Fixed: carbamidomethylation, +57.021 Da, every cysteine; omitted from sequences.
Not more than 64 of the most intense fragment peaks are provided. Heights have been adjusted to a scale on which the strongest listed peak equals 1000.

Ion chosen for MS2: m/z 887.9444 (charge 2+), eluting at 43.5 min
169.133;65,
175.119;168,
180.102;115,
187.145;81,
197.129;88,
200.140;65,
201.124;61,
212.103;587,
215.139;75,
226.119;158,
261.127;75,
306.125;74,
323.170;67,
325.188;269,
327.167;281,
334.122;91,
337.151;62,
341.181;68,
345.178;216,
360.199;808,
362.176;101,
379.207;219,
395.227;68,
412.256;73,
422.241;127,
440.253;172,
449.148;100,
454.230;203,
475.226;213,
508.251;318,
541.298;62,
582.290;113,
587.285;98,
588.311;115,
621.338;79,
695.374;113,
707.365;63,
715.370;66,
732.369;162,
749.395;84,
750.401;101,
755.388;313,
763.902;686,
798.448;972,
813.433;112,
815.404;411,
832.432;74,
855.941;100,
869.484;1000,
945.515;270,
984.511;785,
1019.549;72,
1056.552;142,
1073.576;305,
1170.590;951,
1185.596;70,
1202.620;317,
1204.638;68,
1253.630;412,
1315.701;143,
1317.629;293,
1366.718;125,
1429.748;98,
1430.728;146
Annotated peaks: y1 = 175.119; y4 = 360.199; y5 = 475.226; y6 = 588.311; y8 = 798.448; y9 = 869.484; y10 = 984.511; y11 = 1170.590; y12 = 1317.629; b4 = 345.178; y12-CH4SO = 1253.630; y13-CH4SO = 1366.718; b3-H2O = 226.119; b4-H2O = 327.167; b5-H2O = 440.253; b6-CH4SO = 541.298; b6-H2O = 587.285; prec-CH4SO++ = 855.941; int. TL-CO = 187.145; int. TL-H2O = 197.129; int. VT = 201.124; int. TL = 215.139; int. LM(ox) = 261.127; int. M(ox)W-CO = 306.125; int. M(ox)W = 334.122; int. TLM(ox) = 362.176; int. M(ox)WD = 449.148
Best match: GSVTLM(ox)WDAPLLDGGAR (high)
Modifications: oxidation on M6 | Molecular formula: C77H123N21O25S | Precursor error: +1.3 ppm | Matched intensity: 55% | Cleavages seen: 10 of 16 | Observed mass: 1773.874 Da | Stretches of unproven order: G1-T4, P10-L11, G14-A16

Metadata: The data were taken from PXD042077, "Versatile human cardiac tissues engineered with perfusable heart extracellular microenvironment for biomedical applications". Organism(s): Sus scrofa domesticus. The sample: material: decellularized heart extracellular matrix hydrogel. The protein sample was treated with trypsin for digestion. Mass spectrometer Q Exactive HF, fragmentation HCD.